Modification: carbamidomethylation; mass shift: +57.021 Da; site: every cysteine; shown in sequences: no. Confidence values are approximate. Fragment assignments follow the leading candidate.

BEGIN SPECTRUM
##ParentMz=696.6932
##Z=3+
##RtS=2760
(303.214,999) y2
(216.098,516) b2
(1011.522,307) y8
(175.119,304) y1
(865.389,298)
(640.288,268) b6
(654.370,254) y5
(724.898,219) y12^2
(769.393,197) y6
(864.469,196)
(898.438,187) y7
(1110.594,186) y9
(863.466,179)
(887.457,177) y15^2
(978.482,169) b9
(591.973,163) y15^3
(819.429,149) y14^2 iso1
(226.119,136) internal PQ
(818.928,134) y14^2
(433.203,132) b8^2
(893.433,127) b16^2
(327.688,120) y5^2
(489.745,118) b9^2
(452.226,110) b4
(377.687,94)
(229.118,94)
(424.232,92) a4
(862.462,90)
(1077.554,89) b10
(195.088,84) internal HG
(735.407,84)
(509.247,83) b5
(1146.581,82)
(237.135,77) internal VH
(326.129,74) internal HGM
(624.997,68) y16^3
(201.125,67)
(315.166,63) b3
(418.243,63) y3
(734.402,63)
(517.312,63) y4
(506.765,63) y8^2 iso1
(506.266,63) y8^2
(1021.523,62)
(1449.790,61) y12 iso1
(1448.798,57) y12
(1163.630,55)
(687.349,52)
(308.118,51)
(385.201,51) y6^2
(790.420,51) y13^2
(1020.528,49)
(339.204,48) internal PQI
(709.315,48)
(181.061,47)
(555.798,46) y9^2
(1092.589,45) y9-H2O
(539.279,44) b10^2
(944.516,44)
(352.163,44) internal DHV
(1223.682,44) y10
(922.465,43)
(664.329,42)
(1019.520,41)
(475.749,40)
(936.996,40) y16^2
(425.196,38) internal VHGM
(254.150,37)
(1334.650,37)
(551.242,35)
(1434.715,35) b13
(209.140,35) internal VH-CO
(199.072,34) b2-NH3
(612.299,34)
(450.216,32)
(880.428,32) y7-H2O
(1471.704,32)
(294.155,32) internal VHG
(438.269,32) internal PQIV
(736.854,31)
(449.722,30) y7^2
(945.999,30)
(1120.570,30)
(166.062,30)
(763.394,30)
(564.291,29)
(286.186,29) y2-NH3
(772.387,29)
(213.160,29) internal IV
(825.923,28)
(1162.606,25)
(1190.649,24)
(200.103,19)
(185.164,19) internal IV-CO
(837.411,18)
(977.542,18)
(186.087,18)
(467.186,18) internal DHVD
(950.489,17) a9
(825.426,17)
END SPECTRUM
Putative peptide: SQVHGMPQIVLEDHVDKR
Chance of being right: 0.99
Modifications: none | Mass error: -0.2 ppm | From protein: 3-oxoacyl-[acyl-carrier-protein] synthase 1 (Pden_1650, A1B2K3) | Species: Paracoccus denitrificans

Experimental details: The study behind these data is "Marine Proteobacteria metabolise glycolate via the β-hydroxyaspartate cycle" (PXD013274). The sample is from Paracoccus denitrificans PD1222. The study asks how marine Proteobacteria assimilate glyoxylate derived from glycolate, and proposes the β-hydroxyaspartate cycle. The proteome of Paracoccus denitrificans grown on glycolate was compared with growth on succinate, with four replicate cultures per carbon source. Cleaved with trypsin. Tandem mass spectra were obtained on Q Exactive.